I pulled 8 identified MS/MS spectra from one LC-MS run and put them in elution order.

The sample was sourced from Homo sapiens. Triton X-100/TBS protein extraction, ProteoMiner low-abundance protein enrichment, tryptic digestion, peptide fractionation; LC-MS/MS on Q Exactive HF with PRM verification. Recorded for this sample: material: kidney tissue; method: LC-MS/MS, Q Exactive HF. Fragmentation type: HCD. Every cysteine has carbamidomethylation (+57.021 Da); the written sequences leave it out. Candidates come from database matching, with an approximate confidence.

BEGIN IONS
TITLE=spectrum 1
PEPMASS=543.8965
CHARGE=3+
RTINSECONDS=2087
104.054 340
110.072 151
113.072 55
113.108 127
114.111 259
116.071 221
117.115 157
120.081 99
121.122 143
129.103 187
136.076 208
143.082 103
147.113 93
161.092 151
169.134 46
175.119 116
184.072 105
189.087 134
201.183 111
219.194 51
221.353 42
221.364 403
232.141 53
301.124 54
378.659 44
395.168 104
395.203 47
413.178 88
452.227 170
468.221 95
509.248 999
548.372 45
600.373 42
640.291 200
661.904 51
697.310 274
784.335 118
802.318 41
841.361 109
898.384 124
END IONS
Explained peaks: {"imm. M": 104.054, "imm. Y": 136.076, "a2": 161.092, "y1": 175.119, "b2": 189.087, "y2": 232.141, "y3": 395.203, "PGGGSG internal": 413.178, "y4": 452.227, "y5": 509.248, "y6": 640.291, "y7": 697.310, "y8": 784.335, "y9": 841.361, "y10": 898.384}
Call: STPGGGSGMGGSGMGGYGR [99%]
Mods: none; Explained intensity: 53%; Protein: Heterogeneous nuclear ribonucleoprotein H3 (HNRNPH3, P31942)

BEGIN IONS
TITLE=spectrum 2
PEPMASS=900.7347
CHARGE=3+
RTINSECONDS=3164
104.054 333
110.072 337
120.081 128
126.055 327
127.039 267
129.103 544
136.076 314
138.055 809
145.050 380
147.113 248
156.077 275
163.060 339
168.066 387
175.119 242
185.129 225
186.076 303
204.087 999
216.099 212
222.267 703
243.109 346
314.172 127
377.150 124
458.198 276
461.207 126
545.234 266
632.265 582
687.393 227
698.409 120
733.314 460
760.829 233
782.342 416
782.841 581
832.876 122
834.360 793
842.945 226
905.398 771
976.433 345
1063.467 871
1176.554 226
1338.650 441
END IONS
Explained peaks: {"imm. M": 104.054, "imm. H": 110.072, "imm. F": 120.081, "y1": 156.077, "SQ internal": 216.099, "y2": 243.109, "b4": 377.150, "y4": 458.198, "y5": 545.234, "y6": 632.265, "y7": 733.314, "y17-H2O^2+": 832.876, "y8": 834.360, "y9": 905.398, "y10": 976.433, "y11": 1063.467, "y12": 1176.554}
Call: GSMTSLESSHSGFSQLSAATTSSSQSH selected as M+1 [90%]
Mods: none; Explained intensity: 43%; Protein: SEC14-like protein 1 (SEC14L1, Q92503)

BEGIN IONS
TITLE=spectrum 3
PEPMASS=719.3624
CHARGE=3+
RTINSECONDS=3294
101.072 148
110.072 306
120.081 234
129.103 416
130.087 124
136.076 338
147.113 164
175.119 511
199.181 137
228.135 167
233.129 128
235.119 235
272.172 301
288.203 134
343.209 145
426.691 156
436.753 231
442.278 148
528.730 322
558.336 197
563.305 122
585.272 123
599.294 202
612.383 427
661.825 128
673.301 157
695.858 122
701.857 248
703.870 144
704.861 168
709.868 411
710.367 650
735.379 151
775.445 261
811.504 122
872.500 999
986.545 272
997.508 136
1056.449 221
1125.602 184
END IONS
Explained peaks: {"imm. H": 110.072, "imm. Y": 136.076, "y1": 175.119, "LN internal": 228.135, "b2": 235.119, "y2": 272.172, "y3": 343.209, "b9-H2O^2+": 426.691, "y8^2+": 436.753, "y4": 442.278, "b11^2+": 528.730, "b12^2+": 585.272, "y6": 612.383, "y7": 775.445, "y8": 872.500, "y9": 986.545, "b11": 1056.449}
Call: HPHGPDASAEGLNPYGLVAPR selected as M+1 [90%]
Mods: none; Explained intensity: 53%; Protein: Fermitin family homolog 3 (FERMT3, Q86UX7)

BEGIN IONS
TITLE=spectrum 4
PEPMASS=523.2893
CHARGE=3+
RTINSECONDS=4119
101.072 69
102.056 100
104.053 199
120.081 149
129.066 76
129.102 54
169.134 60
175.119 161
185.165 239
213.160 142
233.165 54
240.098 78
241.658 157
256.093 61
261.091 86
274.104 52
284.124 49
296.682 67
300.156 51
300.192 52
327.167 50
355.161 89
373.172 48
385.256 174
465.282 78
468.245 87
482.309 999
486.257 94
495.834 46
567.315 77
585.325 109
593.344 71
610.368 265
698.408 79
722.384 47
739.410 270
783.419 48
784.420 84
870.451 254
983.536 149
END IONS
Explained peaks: {"imm. Q": 101.072, "imm. E": 102.056, "imm. M": 104.053, "y1": 175.119, "a2": 185.165, "b2": 213.160, "y4^2+": 241.658, "ADS-H2O internal": 256.093, "ME internal": 261.091, "ADS internal": 274.104, "LAD internal": 300.156, "SVL internal": 300.192, "EQP internal": 355.161, "ADSV internal": 373.172, "y3": 385.256, "y4-NH3": 465.282, "b5-H2O": 468.245, "y4": 482.309, "b5": 486.257, "b6-H2O": 567.315, "b6": 585.325, "y5-NH3": 593.344, "y5": 610.368, "b7": 698.408, "y6-NH3": 722.384, "y6": 739.410, "y7": 870.451, "y8": 983.536}
Call: VLADSVLMEQPPLR [99%]
Mods: none; Explained intensity: 84%; Protein: Cytoplasmic dynein 1 heavy chain 1 (DYNC1H1, Q14204)

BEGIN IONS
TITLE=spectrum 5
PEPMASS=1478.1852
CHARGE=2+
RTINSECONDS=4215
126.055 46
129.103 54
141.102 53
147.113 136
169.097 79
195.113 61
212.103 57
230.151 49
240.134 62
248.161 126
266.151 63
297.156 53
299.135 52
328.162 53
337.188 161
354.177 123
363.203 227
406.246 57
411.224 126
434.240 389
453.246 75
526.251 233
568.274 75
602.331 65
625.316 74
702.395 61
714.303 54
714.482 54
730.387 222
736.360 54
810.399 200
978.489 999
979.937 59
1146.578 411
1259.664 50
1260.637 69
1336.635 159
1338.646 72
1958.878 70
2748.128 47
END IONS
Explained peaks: {"y1-H2O": 129.103, "AP-CO internal": 141.102, "y1": 147.113, "AP internal": 169.097, "NP internal": 212.103, "y2-H2O": 230.151, "a3": 240.134, "y2": 248.161, "PAP internal": 266.151, "AGAP internal": 297.156, "PAPA internal": 337.188, "PAGQ internal": 354.177, "y3": 411.224, "PAGQV internal": 453.246, "y4": 526.251, "PAGQVD internal": 568.274, "y5": 625.316, "y7": 810.399, "y9": 978.489, "y11": 1146.578}
Call: [+42.0106]-PAGAPTTTQTNGQGDQQNPAPAGQVDYTK [90%]
Mods: acetylation on the N-terminus; Explained intensity: 63%; Protein: Far upstream element-binding protein 1 (FUBP1, Q96AE4)

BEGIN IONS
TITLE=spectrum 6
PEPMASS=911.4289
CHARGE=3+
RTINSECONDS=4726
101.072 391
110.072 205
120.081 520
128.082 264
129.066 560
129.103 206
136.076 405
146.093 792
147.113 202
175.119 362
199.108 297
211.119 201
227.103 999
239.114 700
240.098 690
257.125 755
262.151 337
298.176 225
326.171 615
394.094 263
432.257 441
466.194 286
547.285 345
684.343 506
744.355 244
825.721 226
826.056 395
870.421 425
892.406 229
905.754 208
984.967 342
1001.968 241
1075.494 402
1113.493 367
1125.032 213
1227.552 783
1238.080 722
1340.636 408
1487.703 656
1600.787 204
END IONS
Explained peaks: {"a1": 101.072, "imm. H": 110.072, "imm. F": 120.081, "y1": 175.119, "PE-CO internal": 199.108, "PE internal": 227.103, "b2-H2O": 239.114, "b2-NH3": 240.098, "b2": 257.125, "y2": 262.151, "PEV internal": 326.171, "y4": 432.257, "b4-NH3": 466.194, "y5": 547.285, "y6": 684.343, "y12^2+": 744.355, "y20^3+": 825.721, "y20^3+ isotope": 826.056, "y7": 870.421, "y16^2+": 1001.968, "y17^2+": 1075.494, "y18^2+": 1125.032, "y10": 1227.552, "y20^2+": 1238.080, "y11": 1340.636, "y12": 1487.703, "y13": 1600.787}
Call: QQPEVFCNQIFINNEWHDAVSR selected as M+1 [90%]
Mods: only the fixed ones; Explained intensity: 74%; Protein: Aldehyde dehydrogenase, mitochondrial (ALDH2, P05091)

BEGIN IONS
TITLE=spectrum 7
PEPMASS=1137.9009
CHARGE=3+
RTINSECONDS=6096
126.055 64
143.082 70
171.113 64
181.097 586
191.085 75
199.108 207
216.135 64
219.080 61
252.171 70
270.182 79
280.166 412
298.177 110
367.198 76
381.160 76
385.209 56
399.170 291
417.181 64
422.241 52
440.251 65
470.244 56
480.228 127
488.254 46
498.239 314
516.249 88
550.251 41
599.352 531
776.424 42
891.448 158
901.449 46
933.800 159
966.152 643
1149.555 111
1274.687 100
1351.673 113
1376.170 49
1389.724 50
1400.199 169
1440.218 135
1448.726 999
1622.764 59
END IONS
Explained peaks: {"PT-CO internal": 171.113, "PT-H2O internal": 181.097, "a2": 191.085, "PT internal": 199.108, "b2": 219.080, "PTV-H2O internal": 280.166, "PTV internal": 298.177, "b4-H2O": 399.170, "b4": 417.181, "a5": 488.254, "b5-H2O": 498.239, "b5": 516.249, "PPPEE internal": 550.251, "y5": 599.352, "y10": 1274.687, "y22^2+": 1351.673, "y11": 1389.724, "y23^2+": 1400.199, "y24-NH3^2+": 1440.218, "y24^2+": 1448.726}
Call: SMPTVPPPEELLDCETLIDQYLRDPNLQK [90%]
Mods: only the fixed ones; Explained intensity: 68%; Protein: Acyl-coenzyme A thioesterase 8 (ACOT8, O14734)

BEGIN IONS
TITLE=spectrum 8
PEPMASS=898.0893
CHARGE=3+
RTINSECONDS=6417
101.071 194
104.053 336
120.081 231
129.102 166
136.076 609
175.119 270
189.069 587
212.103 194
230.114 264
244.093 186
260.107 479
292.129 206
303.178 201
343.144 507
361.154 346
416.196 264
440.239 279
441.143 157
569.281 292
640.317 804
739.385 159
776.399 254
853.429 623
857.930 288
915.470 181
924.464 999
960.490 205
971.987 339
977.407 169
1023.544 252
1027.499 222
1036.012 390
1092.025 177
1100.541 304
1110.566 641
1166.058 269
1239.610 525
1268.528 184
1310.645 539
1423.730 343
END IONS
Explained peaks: {"imm. Q": 101.071, "imm. M": 104.053, "imm. Y": 136.076, "y1": 175.119, "b2": 189.069, "GAT-H2O internal": 212.103, "GAT internal": 230.114, "QD internal": 244.093, "b3": 260.107, "YQ internal": 292.129, "y2": 303.178, "b4-H2O": 343.144, "b4": 361.154, "y3": 440.239, "y4": 569.281, "y5": 640.317, "y6": 739.385, "y14^2+": 776.399, "y7": 853.429, "y15^2+": 857.930, "y8": 924.464, "y17^2+": 971.987, "b9": 977.407, "y18-NH3^2+": 1027.499, "y18^2+": 1036.012, "y19-NH3^2+": 1092.025, "y19^2+": 1100.541, "y10": 1110.566, "y20^2+": 1166.058, "y11": 1239.610, "b11": 1268.528, "y12": 1310.645, "y13": 1423.730}
Call: MGATMEQDLYQLAESVANVAEHQR selected as M+1 [90%]
Mods: none; Explained intensity: 89%; Protein: Epidermal growth factor receptor kinase substrate 8 (EPS8, Q12929)